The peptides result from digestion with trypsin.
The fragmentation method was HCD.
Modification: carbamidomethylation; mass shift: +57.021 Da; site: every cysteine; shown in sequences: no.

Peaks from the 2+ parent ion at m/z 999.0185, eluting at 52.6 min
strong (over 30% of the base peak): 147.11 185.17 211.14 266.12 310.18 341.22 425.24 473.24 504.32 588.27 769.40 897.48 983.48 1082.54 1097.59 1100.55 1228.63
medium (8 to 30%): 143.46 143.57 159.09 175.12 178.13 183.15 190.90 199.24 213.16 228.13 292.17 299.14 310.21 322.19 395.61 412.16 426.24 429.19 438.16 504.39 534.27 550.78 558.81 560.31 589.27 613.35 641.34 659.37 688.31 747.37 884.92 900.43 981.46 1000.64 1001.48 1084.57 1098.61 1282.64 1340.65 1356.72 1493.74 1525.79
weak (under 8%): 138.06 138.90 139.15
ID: LVQYHQMTVPLVDYYK
Assignment confidence: very high
Next best: n/a
Molecular formula: C94H141N21O25S | Calculated mass: 1996.0128 Da | Error: +4.8 ppm | Residues the ladder does not order: L1-V2, P10-V12
What each peak is: 897.48 y7 | 425.24 internal PLVD | 310.18 y2 | 341.22 b3 | 1082.54 b9-H2O | 147.11 y1 | 588.27 y4 | 1100.55 b9 | 473.24 y3 | 769.40 b6 | 1228.63 y10 | 185.17 a2 | 983.48 b8-H2O | 1097.59 y9 | 266.12 internal HQ | 211.14 internal PL | 213.16 b2 | 641.34 b5 | 1001.48 b8 | 747.37 y12++ | 1493.74 y12 | 310.21 internal VPL | 429.19 internal QYH | 613.35 a5 | 900.43 b7 | 183.15 internal PL-CO | 228.13 internal VQ | 550.78 b9++ | 292.17 y2-H2O